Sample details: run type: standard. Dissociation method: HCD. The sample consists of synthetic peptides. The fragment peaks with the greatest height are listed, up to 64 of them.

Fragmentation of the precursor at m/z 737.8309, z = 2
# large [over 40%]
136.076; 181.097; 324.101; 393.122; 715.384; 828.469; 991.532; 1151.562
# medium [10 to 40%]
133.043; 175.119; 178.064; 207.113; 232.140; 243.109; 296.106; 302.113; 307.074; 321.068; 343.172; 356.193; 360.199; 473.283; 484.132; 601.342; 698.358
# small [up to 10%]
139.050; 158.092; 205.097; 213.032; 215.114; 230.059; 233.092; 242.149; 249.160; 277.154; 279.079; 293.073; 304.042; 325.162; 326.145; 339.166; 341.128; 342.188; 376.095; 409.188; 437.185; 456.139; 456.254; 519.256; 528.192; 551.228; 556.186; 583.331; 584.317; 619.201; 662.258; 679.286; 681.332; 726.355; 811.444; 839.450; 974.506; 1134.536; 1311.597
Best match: YC(cam)C(cam)YINQIQGR
Reliability: 99%
Other candidates: nothing close
PTMs: carbamidomethylation on C2 and carbamidomethylation on C3
Elemental formula: C62H95N19O19S2
Calculated monoisotopic mass: 1473.6493 Da
Mass error: -1.4 ppm
Share of listed intensity explained: 74%
Measured neutral mass: 1473.647 Da
Ion assignments: y1 = 175.12 | y2 = 232.14 | y3 = 360.20 | y4 = 473.28 | y5 = 601.34 | y6 = 715.38 | y7 = 828.47 | y8 = 991.53 | y9 = 1151.56 | y10 = 1311.60 | b2 = 324.10 | b3 = 484.13 | y1-NH3 = 158.09 | y2-NH3 = 215.11 | y3-H2O = 342.19 | y3-NH3 = 343.17 | y4-NH3 = 456.25 | y5-NH3 = 584.32 | y6-NH3 = 698.36 | y7-NH3 = 811.44 | y8-NH3 = 974.51 | y9-NH3 = 1134.54 | a2 = 296.11 | a3 = 456.14 | QI internal = 242.15 | NQ internal = 243.11 | YI-CO internal = 249.16 | YI internal = 277.15 | C(cam)C(cam)-CO internal = 293.07 | C(cam)C(cam) internal = 321.07 | INQ internal = 356.19 | C(cam)YI internal = 437.19 | YINQ internal = 519.26 | C(cam)YIN internal = 551.23 | C(cam) immonium = 133.04 | Y immonium = 136.08